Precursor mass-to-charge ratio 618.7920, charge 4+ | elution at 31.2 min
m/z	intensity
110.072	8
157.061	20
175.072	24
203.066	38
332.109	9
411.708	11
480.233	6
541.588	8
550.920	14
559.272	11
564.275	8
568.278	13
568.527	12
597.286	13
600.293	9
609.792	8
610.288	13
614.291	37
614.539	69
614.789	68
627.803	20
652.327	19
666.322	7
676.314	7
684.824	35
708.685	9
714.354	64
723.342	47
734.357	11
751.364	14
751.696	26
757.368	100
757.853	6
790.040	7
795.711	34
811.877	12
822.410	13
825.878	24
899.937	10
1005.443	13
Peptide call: SDEWRPSFVNHSAHVGERNFT
Certainty: near certain, 99%
Alternatives: none close
Mods: none
Mass error: +0.9 ppm
Matched intensity: 83%
Bonds covered: 12 of 20
Precursor neutral mass: 2471.139 Da
Peak labels: 110.072 = imm. H; 175.072 = a2; 203.066 = b2; 332.109 = b3; 411.708 = y7²⁺; 550.920 = b14³⁺; 559.272 = y10²⁺; 568.278 = y19⁴⁺; 568.527 = y19⁴⁺ 13C; 600.293 = y16³⁺; 614.291 = precursor-H2O⁴⁺; 614.539 = precursor-NH3⁴⁺; 614.789 = precursor-NH3⁴⁺ 13C; 627.803 = y11²⁺; 652.327 = y17³⁺; 666.322 = y5; 676.314 = y12-NH3²⁺; 684.824 = y12²⁺; 714.354 = y18³⁺; 723.342 = y6; 734.357 = y13²⁺; 757.368 = y19³⁺; 795.711 = y20³⁺; 822.410 = y7; 825.878 = b14²⁺; 899.937 = y16²⁺; 1005.443 = b8

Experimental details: Experimental condition: run type: standard. Fragmentation mode: HCD. The sample consists of synthetic peptides.